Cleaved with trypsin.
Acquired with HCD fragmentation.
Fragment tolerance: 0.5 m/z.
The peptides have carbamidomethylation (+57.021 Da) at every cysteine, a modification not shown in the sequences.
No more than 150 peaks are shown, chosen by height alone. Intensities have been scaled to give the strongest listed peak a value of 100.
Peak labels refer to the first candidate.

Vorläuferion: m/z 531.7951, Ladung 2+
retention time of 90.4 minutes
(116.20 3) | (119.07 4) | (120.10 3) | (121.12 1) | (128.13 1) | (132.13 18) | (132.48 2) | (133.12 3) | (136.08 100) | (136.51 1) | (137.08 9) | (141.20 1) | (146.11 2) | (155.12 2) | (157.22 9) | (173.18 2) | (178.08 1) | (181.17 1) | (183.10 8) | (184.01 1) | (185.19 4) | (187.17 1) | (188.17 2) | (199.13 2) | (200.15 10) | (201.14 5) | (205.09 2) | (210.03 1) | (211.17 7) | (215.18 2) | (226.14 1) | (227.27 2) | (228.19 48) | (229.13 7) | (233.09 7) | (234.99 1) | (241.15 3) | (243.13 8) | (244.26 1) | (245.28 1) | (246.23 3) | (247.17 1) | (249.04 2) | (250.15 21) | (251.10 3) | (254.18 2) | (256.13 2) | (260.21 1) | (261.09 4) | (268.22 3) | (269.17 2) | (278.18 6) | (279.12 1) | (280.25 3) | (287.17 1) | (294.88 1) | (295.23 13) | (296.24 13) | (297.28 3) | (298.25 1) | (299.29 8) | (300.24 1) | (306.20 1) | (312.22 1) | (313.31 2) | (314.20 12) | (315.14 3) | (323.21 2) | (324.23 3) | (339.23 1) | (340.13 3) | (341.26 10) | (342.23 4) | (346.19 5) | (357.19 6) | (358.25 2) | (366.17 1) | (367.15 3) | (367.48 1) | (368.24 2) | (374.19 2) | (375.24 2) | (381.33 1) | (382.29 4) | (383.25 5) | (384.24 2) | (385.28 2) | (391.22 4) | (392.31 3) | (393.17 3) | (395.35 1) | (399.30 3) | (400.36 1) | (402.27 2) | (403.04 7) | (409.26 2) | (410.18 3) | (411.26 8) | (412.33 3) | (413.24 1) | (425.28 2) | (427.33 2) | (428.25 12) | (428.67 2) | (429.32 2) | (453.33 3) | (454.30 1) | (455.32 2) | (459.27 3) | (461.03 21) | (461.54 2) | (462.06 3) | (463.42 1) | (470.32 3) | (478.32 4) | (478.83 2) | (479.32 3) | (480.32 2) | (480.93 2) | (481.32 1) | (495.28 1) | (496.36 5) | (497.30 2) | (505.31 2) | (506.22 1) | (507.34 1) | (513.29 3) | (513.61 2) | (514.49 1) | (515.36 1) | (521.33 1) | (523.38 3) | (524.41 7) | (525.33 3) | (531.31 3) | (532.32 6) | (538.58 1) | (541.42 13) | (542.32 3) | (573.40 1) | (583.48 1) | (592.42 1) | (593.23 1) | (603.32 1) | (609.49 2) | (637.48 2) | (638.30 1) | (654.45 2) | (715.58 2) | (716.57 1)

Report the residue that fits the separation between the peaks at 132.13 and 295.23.
Measured gap 163.10 versus residue mass 163.06: a match to tyrosine (Y).

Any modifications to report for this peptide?
No, none.

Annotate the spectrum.
132.13 y1 | 295.23 y2 | 228.19 b2 | 341.26 b3 | 470.32 b4 | 541.42 b5 | 391.22 y3-H2O | 211.17 b2-NH3 | 324.23 b3-NH3 | 453.33 b4-NH3 | 524.41 b5-NH3 | 200.15 a2 | 313.31 a3 | 136.08 Y immonium | 454.30 b4-NH3 iso1 | 525.33 b5-NH3 iso1 | 542.32 b5 iso1

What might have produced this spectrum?
LNLEAINYL
Probability correct: 99%
Next best: none

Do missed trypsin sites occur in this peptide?
No missed cleavages.